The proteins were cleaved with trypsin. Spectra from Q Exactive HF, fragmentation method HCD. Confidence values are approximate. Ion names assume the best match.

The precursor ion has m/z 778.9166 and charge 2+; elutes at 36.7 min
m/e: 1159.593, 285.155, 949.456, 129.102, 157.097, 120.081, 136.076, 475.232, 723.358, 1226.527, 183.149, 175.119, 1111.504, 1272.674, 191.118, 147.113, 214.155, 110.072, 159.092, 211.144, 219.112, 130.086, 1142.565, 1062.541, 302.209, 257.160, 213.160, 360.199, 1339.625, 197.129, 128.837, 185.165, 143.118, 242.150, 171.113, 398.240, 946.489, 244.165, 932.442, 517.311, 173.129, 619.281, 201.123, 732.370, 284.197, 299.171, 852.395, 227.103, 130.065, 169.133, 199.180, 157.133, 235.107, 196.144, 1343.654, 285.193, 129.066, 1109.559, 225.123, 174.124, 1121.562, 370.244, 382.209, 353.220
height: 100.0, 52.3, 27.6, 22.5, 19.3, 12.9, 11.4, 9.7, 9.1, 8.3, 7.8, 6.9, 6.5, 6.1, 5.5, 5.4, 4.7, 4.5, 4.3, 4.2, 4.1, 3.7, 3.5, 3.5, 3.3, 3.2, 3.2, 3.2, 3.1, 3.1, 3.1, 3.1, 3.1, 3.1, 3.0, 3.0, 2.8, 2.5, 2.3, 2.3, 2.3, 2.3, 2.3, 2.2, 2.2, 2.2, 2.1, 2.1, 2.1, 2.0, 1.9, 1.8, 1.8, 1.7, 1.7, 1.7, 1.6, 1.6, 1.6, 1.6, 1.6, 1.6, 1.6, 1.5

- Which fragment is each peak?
  175.119 y1
723.358 y6
852.395 y7
949.456 y8
475.232 y8²⁺
1062.541 y9
1159.593 y10
1272.674 y11
157.097 b2
285.155 b3
398.240 b4
1142.565 y10-NH3
129.102 a2
257.160 a3
370.244 a4
183.149 internal IP-CO
211.144 internal IP
214.155 internal QI-CO
227.103 internal PE
242.150 internal QI
120.081 immonium F

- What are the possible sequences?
  GVQIPLPEGMNFVR
Confidence: near certain, 99%

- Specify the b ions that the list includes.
  b2, b3 and b4.

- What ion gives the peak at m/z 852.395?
  m/z 852.395 is assigned as y7, that is, the last 7 residues (EGMNFVR), charge 1+.

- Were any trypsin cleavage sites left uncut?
  Count: 0.

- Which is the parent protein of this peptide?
  Phospholipid transfer protein (PLTP, A0A452R381, Ursus americanus), residues 433 to 446 (shared; other genes: 2).